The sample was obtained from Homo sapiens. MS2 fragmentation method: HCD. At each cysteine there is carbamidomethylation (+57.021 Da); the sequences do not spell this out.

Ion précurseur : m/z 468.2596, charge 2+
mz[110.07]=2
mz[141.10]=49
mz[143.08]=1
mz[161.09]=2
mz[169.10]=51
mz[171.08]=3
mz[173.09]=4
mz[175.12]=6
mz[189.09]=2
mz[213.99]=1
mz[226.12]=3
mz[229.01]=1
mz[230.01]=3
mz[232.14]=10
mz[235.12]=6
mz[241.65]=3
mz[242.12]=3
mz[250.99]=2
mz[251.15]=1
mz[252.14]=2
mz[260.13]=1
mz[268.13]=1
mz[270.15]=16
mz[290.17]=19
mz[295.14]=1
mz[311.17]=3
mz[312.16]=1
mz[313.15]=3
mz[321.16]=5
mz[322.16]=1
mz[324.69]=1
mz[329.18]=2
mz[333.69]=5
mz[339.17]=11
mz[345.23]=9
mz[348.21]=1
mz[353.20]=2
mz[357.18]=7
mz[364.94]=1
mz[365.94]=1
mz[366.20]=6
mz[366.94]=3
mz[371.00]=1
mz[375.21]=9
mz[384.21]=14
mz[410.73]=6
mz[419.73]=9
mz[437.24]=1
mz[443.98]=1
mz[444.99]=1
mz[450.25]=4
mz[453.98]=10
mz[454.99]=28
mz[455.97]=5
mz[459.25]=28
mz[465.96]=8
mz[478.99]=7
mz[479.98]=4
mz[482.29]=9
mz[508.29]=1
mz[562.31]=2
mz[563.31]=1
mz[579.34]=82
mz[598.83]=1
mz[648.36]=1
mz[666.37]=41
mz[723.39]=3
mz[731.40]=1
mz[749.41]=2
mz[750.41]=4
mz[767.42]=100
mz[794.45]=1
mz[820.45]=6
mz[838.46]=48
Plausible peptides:
#1 PATSPHLGR (confidence 99%)
Modifications: none
Formula: C40H66N14O12
Calculated monoisotopic mass: 934.4985 Da
Mass error: +6.6 ppm
Observed mass: 934.505 Da
Order taken from the database: none
Peak identities: y1+ = 175.12, y2+ = 232.14, y3+ = 345.23, y4+ = 482.29, y4++ = 241.65, y5+ = 579.34, y5++ = 290.17, y6+ = 666.37, y6++ = 333.69, y7+ = 767.42, y7++ = 384.21, y8+ = 838.46, y8++ = 419.73, b2+ = 169.10, b3+ = 270.15, b4+ = 357.18, y5-NH3+ = 562.31, y6-H2O+ = 648.36, y6-H2O++ = 324.69, y7-H2O+ = 749.41, y7-H2O++ = 375.21, y8-H2O+ = 820.45, y8-H2O++ = 410.73, b3-H2O+ = 252.14, b4-H2O+ = 339.17, a2+ = 141.10, a4+ = 329.18, prec-H2O++ = 459.25, int(TS-CO) = 161.09, int(TS-H2O) = 171.08, int(AT) = 173.09, int(TS) = 189.09, int(PH) = 235.12, int(ATS-H2O) = 242.12, int(HL) = 251.15, int(ATS) = 260.13, int(SPH) = 322.16, int(PHL) = 348.21, immonium H = 110.07